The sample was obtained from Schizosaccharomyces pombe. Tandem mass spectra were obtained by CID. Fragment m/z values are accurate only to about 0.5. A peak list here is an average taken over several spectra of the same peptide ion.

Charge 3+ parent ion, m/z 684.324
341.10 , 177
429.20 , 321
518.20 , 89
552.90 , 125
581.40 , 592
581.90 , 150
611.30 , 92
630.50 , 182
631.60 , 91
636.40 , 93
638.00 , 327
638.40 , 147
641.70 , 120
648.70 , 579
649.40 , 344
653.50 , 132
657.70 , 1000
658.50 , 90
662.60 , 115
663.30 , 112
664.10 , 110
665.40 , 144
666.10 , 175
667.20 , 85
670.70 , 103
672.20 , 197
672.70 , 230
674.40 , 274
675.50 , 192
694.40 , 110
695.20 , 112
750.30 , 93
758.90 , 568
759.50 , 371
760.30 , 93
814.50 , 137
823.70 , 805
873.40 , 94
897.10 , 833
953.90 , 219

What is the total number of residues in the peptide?
Residues: 19.

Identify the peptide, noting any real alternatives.
SGNFEEILGSESHSSITEK
ID confidence: almost certain
Not ruled out: none

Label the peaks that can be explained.
ion	m/z
y16++	897.10
y15++	823.70
y11++	581.40
y14++	758.90
y12++	638.00
y17++	953.90
y10++	552.90
y13++ or b13++	694.40
b8-NH3	873.40
b5-NH3 or b10++	518.20